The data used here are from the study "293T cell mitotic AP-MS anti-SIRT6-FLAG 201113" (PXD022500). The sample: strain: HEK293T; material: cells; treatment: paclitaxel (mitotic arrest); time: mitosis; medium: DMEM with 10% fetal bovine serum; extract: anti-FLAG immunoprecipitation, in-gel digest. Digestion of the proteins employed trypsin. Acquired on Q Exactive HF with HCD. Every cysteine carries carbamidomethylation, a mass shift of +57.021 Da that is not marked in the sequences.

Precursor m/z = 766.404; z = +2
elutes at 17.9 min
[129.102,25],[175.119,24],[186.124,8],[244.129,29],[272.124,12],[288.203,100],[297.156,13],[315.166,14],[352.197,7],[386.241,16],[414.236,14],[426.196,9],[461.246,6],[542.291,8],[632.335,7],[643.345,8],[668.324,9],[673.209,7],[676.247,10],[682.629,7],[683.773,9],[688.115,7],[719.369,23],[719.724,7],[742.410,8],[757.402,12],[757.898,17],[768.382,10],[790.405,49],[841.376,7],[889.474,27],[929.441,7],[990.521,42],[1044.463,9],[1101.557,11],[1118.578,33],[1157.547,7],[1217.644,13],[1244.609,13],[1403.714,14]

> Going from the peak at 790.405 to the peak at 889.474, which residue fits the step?
Taking the difference yields 99.069, in agreement with valine (V), residue mass 99.068.

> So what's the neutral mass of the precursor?
1530.793 Da, the result of (m/z minus 1.00728) times 2.

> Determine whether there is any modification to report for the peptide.
No modifications to list.

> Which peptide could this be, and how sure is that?
1) KGEVQTVASTQDLR [90%]

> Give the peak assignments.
{"288.203": "y_2", "790.405": "y_7", "990.521": "y_9", "1118.578": "y_10", "889.474": "y_8", "175.119": "y_1", "719.369": "y_6", "757.898": "prec-NH3++", "386.241": "a_4", "414.236": "b_4", "315.166": "b_3", "1403.714": "y_13", "1217.644": "y_11", "297.156": "b_3-H2O", "1244.609": "b_12", "757.402": "prec-H2O++", "1101.557": "y_10-NH3", "542.291": "b_5", "742.410": "b_7", "186.124": "b_2", "643.345": "b_6", "632.335": "y_5"}

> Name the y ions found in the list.
y1, y2, y5, y6, y7, y8, y9, y10, y11 and y13.

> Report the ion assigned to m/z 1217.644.
m/z 1217.644 is identified as y_11, representing the last 11 residues (VQTVASTQDLR), charge 1+.

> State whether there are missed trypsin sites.
The number of missed sites is 1: after K1.